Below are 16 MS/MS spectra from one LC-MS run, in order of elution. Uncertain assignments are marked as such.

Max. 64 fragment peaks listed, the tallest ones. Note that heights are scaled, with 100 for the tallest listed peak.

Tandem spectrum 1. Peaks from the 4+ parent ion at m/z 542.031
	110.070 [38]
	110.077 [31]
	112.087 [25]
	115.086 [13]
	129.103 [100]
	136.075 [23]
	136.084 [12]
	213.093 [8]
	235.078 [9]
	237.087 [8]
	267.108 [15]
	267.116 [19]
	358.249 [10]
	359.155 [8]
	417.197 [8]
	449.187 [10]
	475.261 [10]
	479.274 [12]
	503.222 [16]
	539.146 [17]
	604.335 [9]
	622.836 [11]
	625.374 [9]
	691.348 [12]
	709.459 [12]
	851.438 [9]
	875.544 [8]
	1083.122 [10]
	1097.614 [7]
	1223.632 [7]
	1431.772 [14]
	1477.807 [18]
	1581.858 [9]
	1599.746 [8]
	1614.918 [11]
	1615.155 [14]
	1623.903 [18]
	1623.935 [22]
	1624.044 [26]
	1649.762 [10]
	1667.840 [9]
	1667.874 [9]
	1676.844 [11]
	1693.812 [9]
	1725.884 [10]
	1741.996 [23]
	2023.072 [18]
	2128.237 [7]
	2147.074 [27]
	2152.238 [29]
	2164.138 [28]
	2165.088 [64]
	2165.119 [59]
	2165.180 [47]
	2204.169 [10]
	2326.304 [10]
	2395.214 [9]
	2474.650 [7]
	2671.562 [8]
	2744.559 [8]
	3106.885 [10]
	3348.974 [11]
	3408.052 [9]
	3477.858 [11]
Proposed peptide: unknown

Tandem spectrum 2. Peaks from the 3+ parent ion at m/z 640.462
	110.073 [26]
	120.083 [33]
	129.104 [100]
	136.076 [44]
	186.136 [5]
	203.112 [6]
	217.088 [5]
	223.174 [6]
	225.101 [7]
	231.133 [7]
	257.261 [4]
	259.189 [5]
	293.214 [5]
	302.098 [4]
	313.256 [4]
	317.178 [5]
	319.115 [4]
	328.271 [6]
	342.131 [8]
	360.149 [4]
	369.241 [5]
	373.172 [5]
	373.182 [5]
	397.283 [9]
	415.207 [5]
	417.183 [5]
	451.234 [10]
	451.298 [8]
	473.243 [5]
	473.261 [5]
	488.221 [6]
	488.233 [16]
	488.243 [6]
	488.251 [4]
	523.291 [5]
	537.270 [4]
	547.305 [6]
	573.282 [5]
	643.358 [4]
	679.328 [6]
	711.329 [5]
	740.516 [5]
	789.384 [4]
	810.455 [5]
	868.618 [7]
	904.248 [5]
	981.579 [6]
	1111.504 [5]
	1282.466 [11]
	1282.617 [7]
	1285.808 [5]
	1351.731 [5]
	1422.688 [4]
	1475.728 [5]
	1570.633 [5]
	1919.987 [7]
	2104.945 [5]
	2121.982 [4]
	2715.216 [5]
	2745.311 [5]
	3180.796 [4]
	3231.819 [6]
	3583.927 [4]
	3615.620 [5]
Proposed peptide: no reliable match

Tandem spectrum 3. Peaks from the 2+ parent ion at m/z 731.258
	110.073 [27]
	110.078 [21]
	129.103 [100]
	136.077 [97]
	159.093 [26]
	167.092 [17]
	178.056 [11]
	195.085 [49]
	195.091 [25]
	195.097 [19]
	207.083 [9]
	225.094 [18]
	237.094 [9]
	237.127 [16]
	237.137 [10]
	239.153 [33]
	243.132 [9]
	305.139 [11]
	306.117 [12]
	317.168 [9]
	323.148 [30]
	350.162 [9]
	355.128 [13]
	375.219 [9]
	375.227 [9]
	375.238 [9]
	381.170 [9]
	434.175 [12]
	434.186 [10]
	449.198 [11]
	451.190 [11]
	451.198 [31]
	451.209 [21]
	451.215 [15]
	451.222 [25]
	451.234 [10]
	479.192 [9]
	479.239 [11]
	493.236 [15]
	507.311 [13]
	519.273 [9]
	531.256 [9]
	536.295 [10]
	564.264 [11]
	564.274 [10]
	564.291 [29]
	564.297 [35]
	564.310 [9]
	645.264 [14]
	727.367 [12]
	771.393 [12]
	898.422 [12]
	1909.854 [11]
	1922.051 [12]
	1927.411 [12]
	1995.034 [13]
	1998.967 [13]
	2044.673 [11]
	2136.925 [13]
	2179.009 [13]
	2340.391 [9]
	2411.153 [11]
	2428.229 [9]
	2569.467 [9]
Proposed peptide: none found

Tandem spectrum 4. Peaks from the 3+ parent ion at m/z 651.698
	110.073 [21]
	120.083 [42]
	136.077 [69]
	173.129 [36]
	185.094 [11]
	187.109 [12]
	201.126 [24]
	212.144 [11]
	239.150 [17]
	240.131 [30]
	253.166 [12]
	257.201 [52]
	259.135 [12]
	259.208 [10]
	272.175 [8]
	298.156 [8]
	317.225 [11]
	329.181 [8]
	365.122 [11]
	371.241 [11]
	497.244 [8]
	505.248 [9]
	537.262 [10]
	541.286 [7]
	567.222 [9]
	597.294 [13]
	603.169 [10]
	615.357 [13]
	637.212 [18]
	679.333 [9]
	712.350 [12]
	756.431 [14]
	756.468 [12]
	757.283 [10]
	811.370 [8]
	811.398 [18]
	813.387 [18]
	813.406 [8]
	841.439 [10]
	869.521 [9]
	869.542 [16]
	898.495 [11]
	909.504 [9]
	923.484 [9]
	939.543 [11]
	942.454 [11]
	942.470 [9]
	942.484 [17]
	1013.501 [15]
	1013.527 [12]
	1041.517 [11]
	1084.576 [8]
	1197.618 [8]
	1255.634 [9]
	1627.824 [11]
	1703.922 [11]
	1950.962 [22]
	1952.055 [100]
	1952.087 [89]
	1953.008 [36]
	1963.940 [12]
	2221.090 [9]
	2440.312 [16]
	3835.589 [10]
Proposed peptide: TVQKWLLAAGAQKCHSVI
How sure: probable, 90%
Next best: none close
Bond coverage: 6 of 17 | Order not shown by the fragments: T1-V2, K4-L6, G10-I18
Peak identities:
942.484 y9
1013.527 y10 +A
1084.576 y11 +A
1197.618 y12 +L
201.126 b2 +TV
329.181 b3 +Q
756.431 b6 +KWL
869.521 b7 +L
173.129 a2
110.073 imm. H

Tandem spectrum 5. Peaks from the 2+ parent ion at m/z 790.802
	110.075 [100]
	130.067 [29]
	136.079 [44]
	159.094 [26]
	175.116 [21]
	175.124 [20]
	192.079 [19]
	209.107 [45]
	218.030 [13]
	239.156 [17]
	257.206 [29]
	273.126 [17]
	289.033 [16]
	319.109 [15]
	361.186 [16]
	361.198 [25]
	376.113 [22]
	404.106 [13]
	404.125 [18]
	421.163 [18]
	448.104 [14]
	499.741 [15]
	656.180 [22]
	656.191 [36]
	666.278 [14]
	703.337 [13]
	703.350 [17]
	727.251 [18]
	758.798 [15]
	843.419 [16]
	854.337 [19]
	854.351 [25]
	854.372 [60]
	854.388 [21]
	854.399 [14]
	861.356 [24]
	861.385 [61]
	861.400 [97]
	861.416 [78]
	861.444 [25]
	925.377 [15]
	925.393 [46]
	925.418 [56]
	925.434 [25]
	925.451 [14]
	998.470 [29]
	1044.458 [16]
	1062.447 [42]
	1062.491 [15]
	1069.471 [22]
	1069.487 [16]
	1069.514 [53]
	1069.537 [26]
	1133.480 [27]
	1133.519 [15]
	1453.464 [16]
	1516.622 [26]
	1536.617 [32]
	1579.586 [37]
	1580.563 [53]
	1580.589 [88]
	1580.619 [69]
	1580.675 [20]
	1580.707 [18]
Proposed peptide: unidentified

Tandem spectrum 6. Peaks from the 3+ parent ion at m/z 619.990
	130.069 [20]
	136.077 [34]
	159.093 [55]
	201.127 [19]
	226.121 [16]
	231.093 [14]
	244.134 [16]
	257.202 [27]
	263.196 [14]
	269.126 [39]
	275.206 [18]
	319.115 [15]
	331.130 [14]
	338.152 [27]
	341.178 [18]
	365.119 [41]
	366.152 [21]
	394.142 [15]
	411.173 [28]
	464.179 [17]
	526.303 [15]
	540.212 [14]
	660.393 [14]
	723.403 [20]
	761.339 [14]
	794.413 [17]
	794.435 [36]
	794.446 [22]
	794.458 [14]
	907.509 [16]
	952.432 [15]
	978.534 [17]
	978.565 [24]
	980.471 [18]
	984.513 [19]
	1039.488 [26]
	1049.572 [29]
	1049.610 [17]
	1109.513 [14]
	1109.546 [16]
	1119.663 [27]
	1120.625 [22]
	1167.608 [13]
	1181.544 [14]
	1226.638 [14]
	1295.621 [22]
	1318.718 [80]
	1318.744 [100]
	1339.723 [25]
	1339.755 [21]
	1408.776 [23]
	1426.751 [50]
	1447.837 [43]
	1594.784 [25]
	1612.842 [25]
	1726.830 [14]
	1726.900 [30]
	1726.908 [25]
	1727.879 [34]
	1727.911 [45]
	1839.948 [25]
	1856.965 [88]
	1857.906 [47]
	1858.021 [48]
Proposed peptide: QQRLKSQDLELSWNL
How sure: uncertain, 60%
Next best: none close
Peak identities:
526.303 b4
984.513 b8
1226.638 b10 +LE
1339.723 b11 +L
1426.751 b12 +S
1612.842 b13 +W
159.093 imm. W

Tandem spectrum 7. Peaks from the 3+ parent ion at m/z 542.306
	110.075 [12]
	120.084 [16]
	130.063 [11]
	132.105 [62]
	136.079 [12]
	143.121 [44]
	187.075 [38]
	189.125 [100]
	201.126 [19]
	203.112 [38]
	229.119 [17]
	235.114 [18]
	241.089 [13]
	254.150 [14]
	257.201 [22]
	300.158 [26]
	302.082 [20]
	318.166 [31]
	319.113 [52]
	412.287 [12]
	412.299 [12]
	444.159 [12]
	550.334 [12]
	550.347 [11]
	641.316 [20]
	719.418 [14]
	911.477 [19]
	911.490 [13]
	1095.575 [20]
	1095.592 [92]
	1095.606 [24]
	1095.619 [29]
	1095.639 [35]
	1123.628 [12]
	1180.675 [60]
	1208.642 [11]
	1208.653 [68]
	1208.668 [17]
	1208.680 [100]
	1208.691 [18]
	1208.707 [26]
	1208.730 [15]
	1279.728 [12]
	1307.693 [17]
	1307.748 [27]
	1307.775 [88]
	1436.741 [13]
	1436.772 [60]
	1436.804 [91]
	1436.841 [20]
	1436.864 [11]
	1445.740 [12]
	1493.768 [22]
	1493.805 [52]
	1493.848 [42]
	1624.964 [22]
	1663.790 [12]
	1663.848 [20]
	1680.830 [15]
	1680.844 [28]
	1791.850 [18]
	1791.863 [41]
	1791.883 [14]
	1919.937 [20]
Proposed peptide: LAKVIHDNFGIVEGL
How sure: probable, 90%
Next best: none close
Bond coverage: 6 of 14 | Order not shown by the fragments: L1-V4, I5-G10
Peak identities:
189.125 y2 +GL
318.166 y3 +E
412.287 b4
1095.592 b10
1208.680 b11 +I
1307.748 b12 +V
1436.804 b13 +E
1493.805 b14 +G
300.158 y3-H2O

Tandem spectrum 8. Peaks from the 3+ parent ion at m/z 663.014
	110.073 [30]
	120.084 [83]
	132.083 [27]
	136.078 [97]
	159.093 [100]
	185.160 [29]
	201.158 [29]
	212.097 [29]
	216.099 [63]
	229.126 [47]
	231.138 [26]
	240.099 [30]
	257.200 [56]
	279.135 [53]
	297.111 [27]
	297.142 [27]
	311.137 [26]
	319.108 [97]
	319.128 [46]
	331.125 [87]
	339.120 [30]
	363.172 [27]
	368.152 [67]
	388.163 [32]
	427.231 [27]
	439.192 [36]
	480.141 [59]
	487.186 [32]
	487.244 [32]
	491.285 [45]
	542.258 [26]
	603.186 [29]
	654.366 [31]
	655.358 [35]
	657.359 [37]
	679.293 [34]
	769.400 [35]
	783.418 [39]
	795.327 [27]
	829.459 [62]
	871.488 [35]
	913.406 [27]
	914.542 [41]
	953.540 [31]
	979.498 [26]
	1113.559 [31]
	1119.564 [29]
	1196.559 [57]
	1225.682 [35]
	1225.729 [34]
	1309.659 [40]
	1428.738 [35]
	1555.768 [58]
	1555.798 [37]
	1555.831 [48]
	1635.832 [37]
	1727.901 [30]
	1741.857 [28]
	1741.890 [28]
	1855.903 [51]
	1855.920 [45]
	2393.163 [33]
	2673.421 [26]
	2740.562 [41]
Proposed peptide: no confident match

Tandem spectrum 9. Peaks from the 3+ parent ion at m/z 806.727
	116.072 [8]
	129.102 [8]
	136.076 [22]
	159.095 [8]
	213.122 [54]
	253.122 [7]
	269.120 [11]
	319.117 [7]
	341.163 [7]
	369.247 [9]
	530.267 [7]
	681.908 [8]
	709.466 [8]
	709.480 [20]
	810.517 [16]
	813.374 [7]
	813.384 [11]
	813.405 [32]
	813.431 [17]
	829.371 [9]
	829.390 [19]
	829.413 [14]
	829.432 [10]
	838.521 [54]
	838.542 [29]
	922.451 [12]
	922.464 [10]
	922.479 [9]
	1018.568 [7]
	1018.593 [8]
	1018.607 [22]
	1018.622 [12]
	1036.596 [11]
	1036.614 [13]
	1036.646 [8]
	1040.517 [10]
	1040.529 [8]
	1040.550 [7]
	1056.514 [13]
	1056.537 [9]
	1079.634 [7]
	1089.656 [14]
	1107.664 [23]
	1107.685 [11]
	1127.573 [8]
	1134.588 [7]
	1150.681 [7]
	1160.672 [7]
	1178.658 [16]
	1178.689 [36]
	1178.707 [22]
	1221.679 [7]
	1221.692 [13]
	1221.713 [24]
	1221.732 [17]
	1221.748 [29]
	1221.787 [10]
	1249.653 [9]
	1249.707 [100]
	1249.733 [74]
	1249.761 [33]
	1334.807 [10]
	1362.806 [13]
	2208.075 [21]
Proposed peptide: unassigned

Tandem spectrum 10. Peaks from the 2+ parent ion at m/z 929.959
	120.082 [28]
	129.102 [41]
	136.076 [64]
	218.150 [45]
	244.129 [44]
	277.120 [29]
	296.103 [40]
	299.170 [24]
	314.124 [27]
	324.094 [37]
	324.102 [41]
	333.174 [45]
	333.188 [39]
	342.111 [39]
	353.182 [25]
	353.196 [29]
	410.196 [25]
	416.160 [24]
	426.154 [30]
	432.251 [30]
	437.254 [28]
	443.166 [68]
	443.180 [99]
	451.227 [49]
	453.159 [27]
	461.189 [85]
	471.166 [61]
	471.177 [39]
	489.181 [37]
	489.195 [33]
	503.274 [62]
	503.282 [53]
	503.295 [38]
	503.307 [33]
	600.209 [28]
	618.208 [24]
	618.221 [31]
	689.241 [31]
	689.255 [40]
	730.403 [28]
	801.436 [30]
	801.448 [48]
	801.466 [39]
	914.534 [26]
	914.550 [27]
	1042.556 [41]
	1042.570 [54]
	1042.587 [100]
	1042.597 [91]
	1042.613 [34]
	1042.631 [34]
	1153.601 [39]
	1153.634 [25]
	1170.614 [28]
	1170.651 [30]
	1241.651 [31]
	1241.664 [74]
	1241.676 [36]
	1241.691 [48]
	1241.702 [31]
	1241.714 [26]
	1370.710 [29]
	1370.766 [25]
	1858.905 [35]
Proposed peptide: DPM(ox)ETVQQGRRKRNQ
How sure: favoured, 65%
Next best: none close
Peak identities:
914.534 y7
1042.597 y8 +Q
1170.651 y9 +Q
1370.766 y11 +TV
1153.634 y9-NH3
342.111 b3-H2O

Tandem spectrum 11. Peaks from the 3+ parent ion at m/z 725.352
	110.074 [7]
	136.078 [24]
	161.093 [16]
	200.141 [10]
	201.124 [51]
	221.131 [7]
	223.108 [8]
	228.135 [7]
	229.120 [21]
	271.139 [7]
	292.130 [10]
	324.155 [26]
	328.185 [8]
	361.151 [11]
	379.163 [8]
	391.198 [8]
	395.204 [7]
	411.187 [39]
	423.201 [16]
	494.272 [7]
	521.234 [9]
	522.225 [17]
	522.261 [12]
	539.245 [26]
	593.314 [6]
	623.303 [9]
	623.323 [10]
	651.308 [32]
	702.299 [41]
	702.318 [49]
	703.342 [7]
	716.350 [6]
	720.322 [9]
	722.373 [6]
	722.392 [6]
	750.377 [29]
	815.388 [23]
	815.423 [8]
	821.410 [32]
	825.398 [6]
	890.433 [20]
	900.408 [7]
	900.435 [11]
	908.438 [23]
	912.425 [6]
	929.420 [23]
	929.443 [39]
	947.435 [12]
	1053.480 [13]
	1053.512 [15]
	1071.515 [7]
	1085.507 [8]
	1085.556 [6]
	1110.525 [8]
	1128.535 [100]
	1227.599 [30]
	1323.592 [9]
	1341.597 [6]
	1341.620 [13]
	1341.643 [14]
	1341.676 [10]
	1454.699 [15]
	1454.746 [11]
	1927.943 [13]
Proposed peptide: LDEAQERSVASDSLQGLLQD
How sure: outside chance, 25%
Next best: none close
Peak identities:
229.120 b2 +LD
929.443 b8
651.308 b12²⁺
815.388 b15²⁺ +SLQ
900.435 b17²⁺ +GL
1128.535 y11-H2O
1927.943 y18-H2O
411.187 b4-H2O
539.245 b5-H2O
912.425 b8-NH3
201.124 a2

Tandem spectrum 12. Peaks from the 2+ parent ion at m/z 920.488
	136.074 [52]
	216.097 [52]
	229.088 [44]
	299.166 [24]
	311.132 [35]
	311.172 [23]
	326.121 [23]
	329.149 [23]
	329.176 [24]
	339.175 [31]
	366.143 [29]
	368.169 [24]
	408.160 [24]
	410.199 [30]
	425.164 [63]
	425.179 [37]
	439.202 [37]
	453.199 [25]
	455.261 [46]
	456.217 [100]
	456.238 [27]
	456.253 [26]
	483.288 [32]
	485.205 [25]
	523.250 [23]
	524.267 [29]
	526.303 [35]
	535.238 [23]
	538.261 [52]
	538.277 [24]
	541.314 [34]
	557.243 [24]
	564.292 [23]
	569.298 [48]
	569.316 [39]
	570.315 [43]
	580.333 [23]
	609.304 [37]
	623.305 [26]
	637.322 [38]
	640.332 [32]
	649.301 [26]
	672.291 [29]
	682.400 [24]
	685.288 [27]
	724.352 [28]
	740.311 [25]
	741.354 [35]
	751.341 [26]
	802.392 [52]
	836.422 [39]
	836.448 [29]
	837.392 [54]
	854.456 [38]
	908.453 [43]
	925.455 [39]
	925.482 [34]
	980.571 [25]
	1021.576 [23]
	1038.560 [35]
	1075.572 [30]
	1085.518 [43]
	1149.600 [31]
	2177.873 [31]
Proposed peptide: not identified

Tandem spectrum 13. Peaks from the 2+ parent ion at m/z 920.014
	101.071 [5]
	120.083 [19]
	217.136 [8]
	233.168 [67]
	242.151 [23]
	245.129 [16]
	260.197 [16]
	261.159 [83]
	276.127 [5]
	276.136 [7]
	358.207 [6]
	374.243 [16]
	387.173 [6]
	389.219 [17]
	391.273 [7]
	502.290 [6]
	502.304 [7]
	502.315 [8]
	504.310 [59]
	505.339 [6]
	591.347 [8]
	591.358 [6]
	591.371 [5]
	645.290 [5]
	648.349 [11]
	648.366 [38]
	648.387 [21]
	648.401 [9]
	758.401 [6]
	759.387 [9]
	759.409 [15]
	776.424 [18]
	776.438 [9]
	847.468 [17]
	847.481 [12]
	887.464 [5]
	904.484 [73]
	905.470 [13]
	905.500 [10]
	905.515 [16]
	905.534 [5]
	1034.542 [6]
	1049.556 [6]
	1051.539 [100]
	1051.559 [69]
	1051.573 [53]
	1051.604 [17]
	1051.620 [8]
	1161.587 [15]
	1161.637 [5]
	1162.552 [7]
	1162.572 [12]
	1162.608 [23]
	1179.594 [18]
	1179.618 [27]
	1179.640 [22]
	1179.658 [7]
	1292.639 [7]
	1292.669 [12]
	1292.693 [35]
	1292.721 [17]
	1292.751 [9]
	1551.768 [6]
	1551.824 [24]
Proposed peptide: none found

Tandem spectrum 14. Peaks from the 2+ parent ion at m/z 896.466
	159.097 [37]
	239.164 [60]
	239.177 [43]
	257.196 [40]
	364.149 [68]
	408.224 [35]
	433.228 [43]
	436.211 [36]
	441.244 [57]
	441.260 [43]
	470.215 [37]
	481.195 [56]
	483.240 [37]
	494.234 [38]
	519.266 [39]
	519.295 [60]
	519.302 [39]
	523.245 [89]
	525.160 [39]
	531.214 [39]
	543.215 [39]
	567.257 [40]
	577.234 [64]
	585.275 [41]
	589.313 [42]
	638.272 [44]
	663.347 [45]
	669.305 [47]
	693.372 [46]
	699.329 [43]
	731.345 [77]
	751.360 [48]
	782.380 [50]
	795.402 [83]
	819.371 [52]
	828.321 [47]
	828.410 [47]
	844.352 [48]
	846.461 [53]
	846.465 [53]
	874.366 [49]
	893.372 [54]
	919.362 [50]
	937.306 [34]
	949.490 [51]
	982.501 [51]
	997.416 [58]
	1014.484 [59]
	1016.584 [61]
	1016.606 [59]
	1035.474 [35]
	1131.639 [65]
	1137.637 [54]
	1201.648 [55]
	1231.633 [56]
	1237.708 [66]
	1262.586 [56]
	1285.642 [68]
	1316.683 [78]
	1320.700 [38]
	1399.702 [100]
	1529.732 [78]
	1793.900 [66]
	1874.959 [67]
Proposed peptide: unknown

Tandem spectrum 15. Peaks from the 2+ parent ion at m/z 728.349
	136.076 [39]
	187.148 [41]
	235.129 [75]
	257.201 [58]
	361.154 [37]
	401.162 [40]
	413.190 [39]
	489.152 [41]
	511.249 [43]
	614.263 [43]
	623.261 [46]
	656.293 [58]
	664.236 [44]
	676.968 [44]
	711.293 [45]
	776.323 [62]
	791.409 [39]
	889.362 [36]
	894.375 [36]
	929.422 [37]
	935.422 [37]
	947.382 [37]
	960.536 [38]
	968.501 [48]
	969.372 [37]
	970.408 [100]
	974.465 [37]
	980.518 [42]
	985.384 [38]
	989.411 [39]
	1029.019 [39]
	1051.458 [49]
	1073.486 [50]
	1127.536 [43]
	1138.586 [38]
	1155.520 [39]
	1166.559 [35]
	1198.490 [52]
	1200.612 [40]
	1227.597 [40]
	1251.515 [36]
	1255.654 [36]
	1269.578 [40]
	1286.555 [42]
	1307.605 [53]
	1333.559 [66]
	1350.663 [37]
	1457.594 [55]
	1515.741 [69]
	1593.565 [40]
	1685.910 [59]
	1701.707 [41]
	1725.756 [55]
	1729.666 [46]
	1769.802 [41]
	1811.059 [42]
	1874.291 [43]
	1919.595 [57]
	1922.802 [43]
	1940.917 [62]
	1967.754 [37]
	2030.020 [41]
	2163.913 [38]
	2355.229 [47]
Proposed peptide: unidentified

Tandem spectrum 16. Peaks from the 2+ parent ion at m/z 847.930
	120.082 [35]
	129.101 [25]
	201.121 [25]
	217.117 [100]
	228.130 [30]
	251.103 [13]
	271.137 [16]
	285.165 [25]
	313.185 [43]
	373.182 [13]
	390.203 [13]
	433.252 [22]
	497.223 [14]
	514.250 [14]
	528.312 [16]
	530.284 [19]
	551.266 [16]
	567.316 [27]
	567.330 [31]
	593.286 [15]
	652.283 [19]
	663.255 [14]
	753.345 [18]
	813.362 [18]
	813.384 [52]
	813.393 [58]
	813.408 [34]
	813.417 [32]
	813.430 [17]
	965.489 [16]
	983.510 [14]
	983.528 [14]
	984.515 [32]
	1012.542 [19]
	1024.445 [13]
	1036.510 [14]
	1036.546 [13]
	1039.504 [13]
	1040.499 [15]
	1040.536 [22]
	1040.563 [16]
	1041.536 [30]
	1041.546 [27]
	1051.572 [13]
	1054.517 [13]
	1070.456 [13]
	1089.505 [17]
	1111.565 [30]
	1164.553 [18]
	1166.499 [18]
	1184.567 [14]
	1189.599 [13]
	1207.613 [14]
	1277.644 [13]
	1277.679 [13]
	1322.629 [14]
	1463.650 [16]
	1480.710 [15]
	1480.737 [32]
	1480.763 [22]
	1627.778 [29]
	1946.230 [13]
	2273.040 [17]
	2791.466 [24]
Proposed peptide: no confident match

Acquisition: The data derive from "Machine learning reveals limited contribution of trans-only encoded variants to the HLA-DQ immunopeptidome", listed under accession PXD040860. Species of origin: Homo sapiens. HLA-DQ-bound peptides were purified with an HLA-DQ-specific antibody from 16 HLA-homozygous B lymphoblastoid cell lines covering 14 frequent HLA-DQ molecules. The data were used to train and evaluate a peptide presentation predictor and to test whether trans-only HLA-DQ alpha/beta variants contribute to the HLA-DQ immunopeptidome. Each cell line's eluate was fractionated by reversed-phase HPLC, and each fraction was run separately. The sample: run type: fraction series; strain: IHW09090; material: HLA-homozygous B lymphoblastoid cells; medium: RPMI with 15% fetal bovine serum and sodium pyruvate; extract: HLA-DQ-bound peptides (SPVL3 antibody affinity eluate); fraction: RP-HPLC fraction 23. The experiment did not involve protease digestion of the sample. The peptides were measured on TripleTOF 5600.